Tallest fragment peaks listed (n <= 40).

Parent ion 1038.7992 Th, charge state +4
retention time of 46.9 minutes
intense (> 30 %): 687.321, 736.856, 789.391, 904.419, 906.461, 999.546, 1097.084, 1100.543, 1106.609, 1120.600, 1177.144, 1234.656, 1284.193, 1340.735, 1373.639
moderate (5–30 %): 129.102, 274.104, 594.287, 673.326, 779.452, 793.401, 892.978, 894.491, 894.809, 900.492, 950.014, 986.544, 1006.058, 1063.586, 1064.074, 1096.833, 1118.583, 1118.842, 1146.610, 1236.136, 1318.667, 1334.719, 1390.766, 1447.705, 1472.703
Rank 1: TSCERIVDPVSGEVIVDINDLINEKQAEQLEKIGIER 0.90
PTMs: none; Chemical formula: C177H299N49O63S; Calculated mass: 4151.1420 Da; Precursor error: +6.2 ppm; Explained intensity: 61%; Cleavages seen: 13 of 36; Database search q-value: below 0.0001; Source protein: DNA-directed RNA polymerase subunit beta' (rpoC, B2UQY1); Order not shown by the fragments: T1-V7, P9-V10, G12-E13, N23-R37
Fragment assignments: internal-SGE (274.104) | b11^2+ (594.287) | b13^2+ (687.321) | b14^2+ (736.856) | b7 (789.391) | b15^2+ (793.401) | y15^2+ (892.978) | b8 (904.419) | y17^2+ (1006.058) | y18^2+ (1063.586) | b10 (1100.543) | y19^2+ (1120.600) | y20^2+ (1177.144) | y21^2+ (1234.656) | y22^2+ (1284.193) | y23^2+ (1340.735) | b13 (1373.639) | b14 (1472.703)

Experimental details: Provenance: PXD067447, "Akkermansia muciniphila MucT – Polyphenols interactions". The sample derives from Akkermansia muciniphila ATCC BAA-835. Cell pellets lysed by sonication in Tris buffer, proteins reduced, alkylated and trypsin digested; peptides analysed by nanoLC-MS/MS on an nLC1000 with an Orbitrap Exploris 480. The sample: strain: MucT (ATCC BAA-835); material: cells; medium: basal medium; treatment: vehicle control; time: 12 h. The protease here was trypsin. How were the spectra acquired? On Orbitrap Exploris 480, using HCD.